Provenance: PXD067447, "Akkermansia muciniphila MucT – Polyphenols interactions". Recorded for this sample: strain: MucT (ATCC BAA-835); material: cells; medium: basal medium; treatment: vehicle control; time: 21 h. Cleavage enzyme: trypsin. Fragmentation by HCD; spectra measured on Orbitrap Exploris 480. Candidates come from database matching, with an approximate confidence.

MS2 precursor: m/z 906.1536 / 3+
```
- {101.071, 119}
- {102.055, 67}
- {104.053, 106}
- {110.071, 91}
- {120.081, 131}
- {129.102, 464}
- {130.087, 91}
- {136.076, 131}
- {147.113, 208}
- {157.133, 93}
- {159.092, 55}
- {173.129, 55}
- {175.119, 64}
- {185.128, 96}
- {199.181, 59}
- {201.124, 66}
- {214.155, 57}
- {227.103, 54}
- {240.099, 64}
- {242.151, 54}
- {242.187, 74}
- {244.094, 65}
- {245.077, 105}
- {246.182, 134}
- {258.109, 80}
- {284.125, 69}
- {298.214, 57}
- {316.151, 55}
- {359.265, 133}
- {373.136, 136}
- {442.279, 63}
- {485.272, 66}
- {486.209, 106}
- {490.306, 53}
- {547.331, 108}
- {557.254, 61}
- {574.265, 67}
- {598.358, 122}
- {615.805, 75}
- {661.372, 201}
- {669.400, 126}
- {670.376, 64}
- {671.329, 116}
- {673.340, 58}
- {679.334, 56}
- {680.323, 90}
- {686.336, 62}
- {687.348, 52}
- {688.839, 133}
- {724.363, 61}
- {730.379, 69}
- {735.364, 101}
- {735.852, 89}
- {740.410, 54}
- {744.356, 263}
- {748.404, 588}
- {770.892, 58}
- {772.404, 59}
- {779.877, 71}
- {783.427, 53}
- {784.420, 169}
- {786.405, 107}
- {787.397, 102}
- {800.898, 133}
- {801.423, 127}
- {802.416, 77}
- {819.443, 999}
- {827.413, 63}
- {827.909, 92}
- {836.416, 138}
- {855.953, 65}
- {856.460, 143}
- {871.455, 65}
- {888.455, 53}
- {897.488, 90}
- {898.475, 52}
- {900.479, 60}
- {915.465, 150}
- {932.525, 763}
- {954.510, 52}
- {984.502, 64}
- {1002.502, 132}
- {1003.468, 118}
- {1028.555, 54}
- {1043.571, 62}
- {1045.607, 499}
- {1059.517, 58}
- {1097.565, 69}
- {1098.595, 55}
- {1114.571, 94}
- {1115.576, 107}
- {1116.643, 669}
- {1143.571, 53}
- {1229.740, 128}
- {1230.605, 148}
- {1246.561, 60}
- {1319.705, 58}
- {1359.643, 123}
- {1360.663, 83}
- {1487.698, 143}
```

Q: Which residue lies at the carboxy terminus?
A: The residue is lysine (K).

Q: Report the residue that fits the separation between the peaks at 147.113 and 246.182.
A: A residue mass of 99.068, that of valine (V), matches the observed gap of 99.069.

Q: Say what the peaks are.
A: immonium Q = 101.071, immonium E = 102.055, immonium M = 104.053, y1-H2O = 129.102, y1-NH3 = 130.087, y1 = 147.113, int LA-CO = 157.133, int SL-CO = 173.129, int LA = 185.128, int SL = 201.124, int QL-CO = 214.155, int EQ-H2O = 240.099, int QL = 242.151, b2 = 242.187, int DQ = 244.094, int DE = 245.077, y2 = 246.182, int EQ = 258.109, int IAL = 298.214, int SLD = 316.151, y3 = 359.265, int DEQ = 373.136, b4 = 485.272, y4 = 490.306, y5 = 547.331, b5 = 598.358, b11(2+) = 615.805, y6 = 661.372, b6 = 669.400, b12-H2O(2+) = 671.329, b12(2+) = 680.323, b13(2+) = 744.356, y7 = 748.404, b7 = 784.420, b14(2+) = 800.898, y8-NH3 = 802.416, y8 = 819.443, b15-H2O(2+) = 827.413, b15-NH3(2+) = 827.909, b15(2+) = 836.416, parent-NH3(3+) = 900.479, b8 = 915.465, y9 = 932.525, b9 = 1002.502, y10 = 1045.607, b10-H2O = 1097.565, b10 = 1115.576, y11 = 1116.643, y12 = 1229.740, b11 = 1230.605, b12 = 1359.643, b13 = 1487.698

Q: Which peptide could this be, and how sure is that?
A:
1. LKDQLADMSLDEQIALLASNGMLVK	90%

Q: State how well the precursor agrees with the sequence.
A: We calculate m/z 906.1468, so the error is +7.5 ppm.